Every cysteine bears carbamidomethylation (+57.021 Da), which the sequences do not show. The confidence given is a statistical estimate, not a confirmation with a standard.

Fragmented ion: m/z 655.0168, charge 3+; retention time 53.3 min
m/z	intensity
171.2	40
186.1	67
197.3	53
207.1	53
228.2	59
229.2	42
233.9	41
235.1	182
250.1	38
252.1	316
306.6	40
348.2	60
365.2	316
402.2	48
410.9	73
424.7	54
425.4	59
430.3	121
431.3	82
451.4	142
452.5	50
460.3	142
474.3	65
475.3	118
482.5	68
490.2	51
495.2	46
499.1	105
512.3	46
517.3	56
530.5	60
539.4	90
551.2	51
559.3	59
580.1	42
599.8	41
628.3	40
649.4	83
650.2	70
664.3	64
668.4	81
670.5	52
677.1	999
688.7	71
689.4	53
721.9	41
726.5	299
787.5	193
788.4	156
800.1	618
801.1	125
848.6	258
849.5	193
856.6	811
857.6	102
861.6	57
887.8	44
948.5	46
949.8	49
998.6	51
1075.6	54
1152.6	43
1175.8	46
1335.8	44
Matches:
1. NHLFVPGPTNIPDRVMR	very strong
PTMs: none | Chemical formula: C87H139N27O23S | Precursor error: +1.4 ppm | Share of listed intensity explained: 53% | Organism: Methylorubrum extorquens | Observed mass: 1962.029 Da
Fragment assignments: 235.1 = b2-NH3, 252.1 = b2, 348.2 = b3-NH3, 365.2 = b3, 482.5 = b9^2, 495.2 = b4-NH3, 512.3 = b4, 539.4 = b10^2, 599.8 = y10^2, 628.3 = y11^2, 649.4 = prec-H2O^3, 668.4 = y12-NH3^2 or y12-H2O^2, 677.1 = y12^2, 726.5 = y13^2, 800.1 = y14^2, 856.6 = y15^2

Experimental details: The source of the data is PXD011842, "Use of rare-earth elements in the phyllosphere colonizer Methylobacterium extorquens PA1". Sample: Methylorubrum extorquens PA1. Sample details: strain: PA1; material: bacterial cells. Protease for the digest: trypsin. Data were collected with HCD fragmentation on Orbitrap Fusion. Fragment tolerance: 0.5 m/z.